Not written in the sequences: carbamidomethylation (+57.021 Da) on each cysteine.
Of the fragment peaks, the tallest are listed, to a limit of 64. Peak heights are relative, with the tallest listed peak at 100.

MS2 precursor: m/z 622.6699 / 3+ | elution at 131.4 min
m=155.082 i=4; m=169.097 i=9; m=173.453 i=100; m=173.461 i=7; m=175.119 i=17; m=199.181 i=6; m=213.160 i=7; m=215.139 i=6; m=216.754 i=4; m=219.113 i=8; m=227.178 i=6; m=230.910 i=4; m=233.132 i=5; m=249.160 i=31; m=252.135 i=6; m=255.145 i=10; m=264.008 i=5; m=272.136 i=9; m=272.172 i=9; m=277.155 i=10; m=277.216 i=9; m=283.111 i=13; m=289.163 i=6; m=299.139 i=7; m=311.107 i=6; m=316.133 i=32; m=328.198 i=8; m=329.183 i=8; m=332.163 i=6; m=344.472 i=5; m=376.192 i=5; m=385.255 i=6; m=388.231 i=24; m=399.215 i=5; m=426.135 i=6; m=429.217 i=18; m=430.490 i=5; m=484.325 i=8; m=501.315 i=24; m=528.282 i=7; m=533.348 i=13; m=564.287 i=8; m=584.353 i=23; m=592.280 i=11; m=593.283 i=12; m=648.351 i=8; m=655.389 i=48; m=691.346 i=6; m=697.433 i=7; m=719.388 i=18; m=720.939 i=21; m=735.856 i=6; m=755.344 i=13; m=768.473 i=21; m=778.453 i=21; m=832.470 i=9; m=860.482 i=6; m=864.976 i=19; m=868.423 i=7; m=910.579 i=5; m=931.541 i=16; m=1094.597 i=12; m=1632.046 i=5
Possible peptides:
1. M[+15.9949]YDFLDRLVNVVLPR	very strong
Elemental formula: C85H136N22O23S
Error: +0.5 ppm
Explained intensity: 17%
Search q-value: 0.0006
From protein: Large ribosomal subunit protein uL5 (rplE, Q8RIG8)
Organism: Fusobacterium nucleatum
Fragment matches:
m=155.082 i=4 <?>; m=169.097 i=9 <?>; m=173.453 i=100 <?>; m=173.461 i=7 <?>; m=175.119 i=17 <y1>; m=199.181 i=6 <?>; m=213.160 i=7 <?>; m=215.139 i=6 <?>; m=216.754 i=4 <?>; m=219.113 i=8 <?>; m=227.178 i=6 <?>; m=230.910 i=4 <?>; m=233.132 i=5 <?>; m=249.160 i=31 <?>; m=252.135 i=6 <?>; m=255.145 i=10 <y2-NH3>; m=264.008 i=5 <?>; m=272.136 i=9 <?>; m=272.172 i=9 <y2>; m=277.155 i=10 <?>; m=277.216 i=9 <?>; m=283.111 i=13 <a2>; m=289.163 i=6 <?>; m=299.139 i=7 <?>; m=311.107 i=6 <b2>; m=316.133 i=32 <?>; m=328.198 i=8 <?>; m=329.183 i=8 <?>; m=332.163 i=6 <?>; m=344.472 i=5 <?>; m=376.192 i=5 <?>; m=385.255 i=6 <y3>; m=388.231 i=24 <?>; m=399.215 i=5 <?>; m=426.135 i=6 <b3>; m=429.217 i=18 <?>; m=430.490 i=5 <?>; m=484.325 i=8 <y4>; m=501.315 i=24 <?>; m=528.282 i=7 <?>; m=533.348 i=13 <y9^2+>; m=564.287 i=8 <?>; m=584.353 i=23 <?>; m=592.280 i=11 <?>; m=593.283 i=12 <?>; m=648.351 i=8 <?>; m=655.389 i=48 <?>; m=691.346 i=6 <?>; m=697.433 i=7 <y6>; m=719.388 i=18 <?>; m=720.939 i=21 <y12^2+>; m=735.856 i=6 <?>; m=755.344 i=13 <?>; m=768.473 i=21 <?>; m=778.453 i=21 <y13^2+>; m=832.470 i=9 <?>; m=860.482 i=6 <?>; m=864.976 i=19 <?>; m=868.423 i=7 <?>; m=910.579 i=5 <?>; m=931.541 i=16 <?>; m=1094.597 i=12 <?>; m=1632.046 i=5 <?>

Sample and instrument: The sample is from Fusobacterium nucleatum subsp. nucleatum ATCC 23726. Sample conditions: strain: ATCC 23726; material: cells; genome: NZ_CP028109.1. Digest: trypsin. Note that the data were acquired on Orbitrap Fusion with HCD fragmentation.